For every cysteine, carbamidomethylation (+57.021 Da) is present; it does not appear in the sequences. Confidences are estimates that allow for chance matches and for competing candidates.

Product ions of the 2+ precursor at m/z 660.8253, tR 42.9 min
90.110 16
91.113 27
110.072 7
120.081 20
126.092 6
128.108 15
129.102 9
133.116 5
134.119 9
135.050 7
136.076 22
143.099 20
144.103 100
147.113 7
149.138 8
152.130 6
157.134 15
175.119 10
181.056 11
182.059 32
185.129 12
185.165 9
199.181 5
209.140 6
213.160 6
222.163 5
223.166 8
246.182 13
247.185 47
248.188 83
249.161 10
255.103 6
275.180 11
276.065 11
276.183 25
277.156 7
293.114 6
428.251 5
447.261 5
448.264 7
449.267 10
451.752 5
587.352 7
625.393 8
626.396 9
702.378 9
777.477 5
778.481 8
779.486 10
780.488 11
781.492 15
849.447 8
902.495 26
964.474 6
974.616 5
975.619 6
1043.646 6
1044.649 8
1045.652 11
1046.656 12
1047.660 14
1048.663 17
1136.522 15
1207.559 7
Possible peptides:
* IAGDDFDEAIVR [favoured, 65%]
* IAGDDFDEALVR [outside chance, 25%]
Neutral mass: 1319.636 Da
Assignments for the leading candidate:
  120.081 imm. F
  1136.522 y10
  157.134 a2
  185.129 b2
  175.119 y1
  702.378 y6
  849.447 y7
  1207.559 y11
  587.352 y5
  964.474 y8

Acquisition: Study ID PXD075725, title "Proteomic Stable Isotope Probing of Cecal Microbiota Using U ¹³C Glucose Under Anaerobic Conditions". Sample conditions: organism: mouse cecal microbiota; treatment: 100% U-13C glucose labelling; medium: deoxygenated M9 medium with 0.3 g/L sodium thioglycolate; setting: anaerobic incubation. Digestion: trypsin. MS2 spectra: HCD, acquired on Orbitrap Fusion Lumos.